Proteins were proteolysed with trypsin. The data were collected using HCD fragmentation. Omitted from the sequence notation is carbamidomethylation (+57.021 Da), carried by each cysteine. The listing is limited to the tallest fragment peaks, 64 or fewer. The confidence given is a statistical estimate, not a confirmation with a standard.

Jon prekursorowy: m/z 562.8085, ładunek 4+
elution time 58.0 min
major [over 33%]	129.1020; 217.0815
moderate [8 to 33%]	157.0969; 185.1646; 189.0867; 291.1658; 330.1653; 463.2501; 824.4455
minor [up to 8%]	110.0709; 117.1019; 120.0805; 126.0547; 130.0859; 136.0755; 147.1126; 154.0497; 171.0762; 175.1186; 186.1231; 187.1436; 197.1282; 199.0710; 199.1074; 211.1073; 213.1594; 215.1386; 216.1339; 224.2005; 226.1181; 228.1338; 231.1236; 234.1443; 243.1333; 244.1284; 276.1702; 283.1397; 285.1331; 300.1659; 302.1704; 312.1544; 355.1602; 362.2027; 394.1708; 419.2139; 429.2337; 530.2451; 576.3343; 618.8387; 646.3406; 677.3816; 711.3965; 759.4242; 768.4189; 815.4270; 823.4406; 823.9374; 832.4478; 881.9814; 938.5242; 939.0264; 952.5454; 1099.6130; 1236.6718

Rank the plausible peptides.
GVSEIVQNGKHFKFTITAGSK
Est. probability: 99%

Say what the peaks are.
{"110.0709": "H immonium", "120.0805": "F immonium", "129.1020": "a2", "130.0859": "y1-NH3", "147.1126": "y1", "157.0969": "b2", "185.1646": "internal IV-CO", "186.1231": "internal GK", "187.1436": "internal TI-CO", "189.0867": "internal SE-CO", "197.1282": "internal TI-H2O", "199.0710": "internal SE-H2O", "213.1594": "internal IV", "215.1386": "internal TI", "216.1339": "a3", "217.0815": "internal SE", "226.1181": "b3-H2O", "228.1338": "internal VQ", "234.1443": "y2", "243.1333": "internal EI", "244.1284": "b3", "276.1702": "internal FK", "285.1331": "internal HF", "291.1658": "y3", "300.1659": "internal NGK", "312.1544": "internal SEI-H2O", "330.1653": "internal SEI", "355.1602": "b4-H2O", "362.2027": "y4", "429.2337": "internal VSEI", "463.2501": "y5", "576.3343": "y6", "618.8387": "y11^2+", "677.3816": "y7", "711.3965": "y13^2+", "768.4189": "y14^2+", "823.4406": "y15-H2O^2+", "823.9374": "y15-NH3^2+", "824.4455": "y8", "832.4478": "y15^2+", "881.9814": "y16^2+", "938.5242": "y17^2+", "939.0264": "y17^2+ isotope", "952.5454": "y9", "1099.6130": "y10", "1236.6718": "y11"}

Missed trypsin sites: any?
Cleavage did not occur after K10 and K13; the total is 2.

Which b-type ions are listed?
b2 and b3.

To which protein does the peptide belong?
Fatty acid-binding protein, liver (FABP1, P07148), residues 37 to 57.

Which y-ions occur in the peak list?
y1, y2, y3, y4, y5, y6, y7, y8, y9, y10, y11, y13, y14, y15, y16 and y17.